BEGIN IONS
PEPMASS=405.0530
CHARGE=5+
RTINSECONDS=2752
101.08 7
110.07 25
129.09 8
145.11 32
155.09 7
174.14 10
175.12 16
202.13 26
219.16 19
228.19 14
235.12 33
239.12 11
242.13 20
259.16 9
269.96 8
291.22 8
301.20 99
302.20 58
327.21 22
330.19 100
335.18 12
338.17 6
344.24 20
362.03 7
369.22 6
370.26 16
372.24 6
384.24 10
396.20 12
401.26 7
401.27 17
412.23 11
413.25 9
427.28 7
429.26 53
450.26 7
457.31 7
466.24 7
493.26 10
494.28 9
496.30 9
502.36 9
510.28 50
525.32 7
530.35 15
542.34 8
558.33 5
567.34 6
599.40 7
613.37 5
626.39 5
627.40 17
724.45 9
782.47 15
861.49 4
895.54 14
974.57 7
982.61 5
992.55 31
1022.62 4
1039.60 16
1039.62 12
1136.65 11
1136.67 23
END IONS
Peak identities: 110.07 imm(H), 145.11 whole tag, 174.14 a1, 175.12 y1, 202.13 b1, 235.12 int. PH, 302.20 a2, 330.19 b2, 344.24 int. AK(+144.10), 370.26 int. K(+144.10)P, 396.20 y3-NH3, 401.26 a3, 412.23 b3-NH3, 427.28 int. K(+144.10)PG, 429.26 b3, 493.26 y4-NH3, 510.28 y4, 525.32 b4-NH3, 542.34 b4, 613.37 b5, 724.45 int. PGSIK(+144.10)P, 782.47 y5, 982.61 b7, 1022.62 b8-NH3, 1039.62 y8, 1136.67 y9
Suggested sequence: (+144.10)-GQVLAK(+144.10)PGSIK(+144.10)PHTR (confidence 0.99)
Mods: an iTRAQ 4-plex tag on the N-terminus, an iTRAQ 4-plex tag on K6 and an iTRAQ 4-plex tag on K11
Molecular formula: C82[13C]9H157N26[15N]3O22
Precursor mass error: +0.8 ppm
Share of listed intensity explained: 54%
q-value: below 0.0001
Neutral mass: 2020.229 Da

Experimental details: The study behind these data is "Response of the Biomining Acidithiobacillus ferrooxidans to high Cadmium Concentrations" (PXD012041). Taxon: Acidithiobacillus ferrooxidans ATCC 53993. Sample conditions: strain: ATCC 53993; material: cells; itraq mix: control (114), adapted to 100 mM CdSO4 (115), 60 min shock in 75 mM CdSO4 (116). Proteolysis was carried out with trypsin. The measurements were made on TripleTOF 5600.